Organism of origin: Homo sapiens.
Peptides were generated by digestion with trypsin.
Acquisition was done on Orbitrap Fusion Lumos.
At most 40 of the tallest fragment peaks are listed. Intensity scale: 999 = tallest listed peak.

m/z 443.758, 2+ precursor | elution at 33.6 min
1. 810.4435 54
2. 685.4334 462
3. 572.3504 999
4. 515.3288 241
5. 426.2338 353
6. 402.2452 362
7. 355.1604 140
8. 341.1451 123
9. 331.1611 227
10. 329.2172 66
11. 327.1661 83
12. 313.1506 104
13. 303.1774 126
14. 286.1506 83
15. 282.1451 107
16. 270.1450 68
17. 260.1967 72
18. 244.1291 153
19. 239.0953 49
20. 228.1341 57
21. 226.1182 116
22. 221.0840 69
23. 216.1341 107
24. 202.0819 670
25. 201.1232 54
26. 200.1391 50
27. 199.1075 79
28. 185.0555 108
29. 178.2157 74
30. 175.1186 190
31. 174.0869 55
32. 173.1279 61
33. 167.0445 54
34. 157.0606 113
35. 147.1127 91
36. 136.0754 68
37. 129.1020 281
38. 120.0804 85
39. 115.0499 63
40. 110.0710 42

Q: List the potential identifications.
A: SNLGLVQR (99%)

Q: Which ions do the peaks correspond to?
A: 175.1186 = y1, 303.1774 = y2, 402.2452 = y3, 515.3288 = y4, 572.3504 = y5, 685.4334 = y6, 202.0819 = b2, 286.1506 = y2-NH3, 185.0555 = b2-NH3, 355.1604 = b4-NH3, 174.0869 = a2, 200.1391 = int NL-CO, 228.1341 = int NL

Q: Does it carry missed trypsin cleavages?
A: The peptide contains none.